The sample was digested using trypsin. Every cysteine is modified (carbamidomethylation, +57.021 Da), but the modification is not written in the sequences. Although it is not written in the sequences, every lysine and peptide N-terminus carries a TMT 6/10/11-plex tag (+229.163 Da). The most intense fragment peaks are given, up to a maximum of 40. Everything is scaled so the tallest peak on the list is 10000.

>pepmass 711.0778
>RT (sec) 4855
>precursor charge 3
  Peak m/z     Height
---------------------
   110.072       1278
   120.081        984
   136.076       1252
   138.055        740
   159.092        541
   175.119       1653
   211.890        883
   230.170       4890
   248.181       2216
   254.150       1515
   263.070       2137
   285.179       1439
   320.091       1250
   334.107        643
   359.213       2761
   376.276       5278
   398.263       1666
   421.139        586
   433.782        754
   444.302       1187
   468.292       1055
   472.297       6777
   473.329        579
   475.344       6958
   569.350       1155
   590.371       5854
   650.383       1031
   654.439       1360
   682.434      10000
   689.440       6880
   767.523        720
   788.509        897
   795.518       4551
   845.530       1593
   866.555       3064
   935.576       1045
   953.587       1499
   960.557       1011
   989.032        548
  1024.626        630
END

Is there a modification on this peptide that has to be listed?
Yes, as follows: oxidation on M9.

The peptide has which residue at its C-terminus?
It is lysine (K).

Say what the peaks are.
376.276 y1 +K, 475.344 y2 +V, 590.371 y3 +D, 689.440 y4 +V, 788.509 y5 +V, 845.530 y6 +G, 960.557 y7 +D, 359.213 b1 +E, 472.297 b2 +I, 569.350 b3 +P, 682.434 b4 +I, 795.518 b5 +L, 866.555 b6 +A, 953.587 b7 +S, 1024.626 b8 +A, 935.576 b7-H2O, 444.302 a2, 654.439 a4, 767.523 a5, 263.070 M(ox)D internal, 320.091 M(ox)DG internal, 334.107 AM(ox)D internal, 421.139 SAM(ox)D internal, 230.170 tag ion

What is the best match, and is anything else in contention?
1. EIPILASAM(ox)DGVVDVK (99%)

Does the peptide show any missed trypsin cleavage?
No missed sites.